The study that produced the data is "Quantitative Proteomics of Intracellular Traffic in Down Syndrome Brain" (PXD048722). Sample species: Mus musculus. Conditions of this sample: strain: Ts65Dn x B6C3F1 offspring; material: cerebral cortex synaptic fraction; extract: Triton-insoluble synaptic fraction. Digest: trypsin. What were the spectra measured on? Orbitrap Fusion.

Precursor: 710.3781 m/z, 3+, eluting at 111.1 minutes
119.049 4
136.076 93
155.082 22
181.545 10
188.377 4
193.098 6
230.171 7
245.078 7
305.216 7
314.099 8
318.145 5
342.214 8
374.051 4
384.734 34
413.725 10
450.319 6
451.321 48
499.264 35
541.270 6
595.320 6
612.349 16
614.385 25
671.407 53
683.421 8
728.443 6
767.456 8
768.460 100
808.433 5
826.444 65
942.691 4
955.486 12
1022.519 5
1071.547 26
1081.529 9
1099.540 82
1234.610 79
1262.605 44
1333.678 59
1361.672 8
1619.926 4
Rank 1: AGRVDLVDESGYVPGYK(tmtpro)
Estimated confidence: near certain
Competing matches: nothing close
Calculated mass: 2128.1125 Da
Error: -0.0 ppm
Share of listed intensity explained: 90%
Bond coverage: 10 of 16
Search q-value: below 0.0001
From protein: Tubulin polymerization-promoting protein (Tppp, Q7TQD2)
Taxon: Mus musculus
Precursor neutral mass: 2128.112 Da
Residues the ladder does not order: A1-D5, V7-D8, S10-G11
Annotation:
119.049 4 unknown
136.076 93 imm. Y
155.082 22 int. PG
181.545 10 unknown
188.377 4 unknown
193.098 6 unknown
230.171 7 unknown
245.078 7 int. DE
305.216 7 intact tag
314.099 8 unknown
318.145 5 int. PGY
342.214 8 unknown
374.051 4 unknown
384.734 34 y4^2
413.725 10 b8^2
450.319 6 unknown
451.321 48 y1
499.264 35 b5
541.270 6 b11-18^2
595.320 6 b6-17
612.349 16 b6
614.385 25 y2
671.407 53 y3
683.421 8 unknown
728.443 6 unknown
767.456 8 unknown
768.460 100 y4
808.433 5 b8-18
826.444 65 b8
942.691 4 unknown
955.486 12 b9
1022.519 5 unknown
1071.547 26 a11
1081.529 9 b11-18
1099.540 82 b11
1234.610 79 a12
1262.605 44 b12
1333.678 59 a13
1361.672 8 b13
1619.926 4 unknown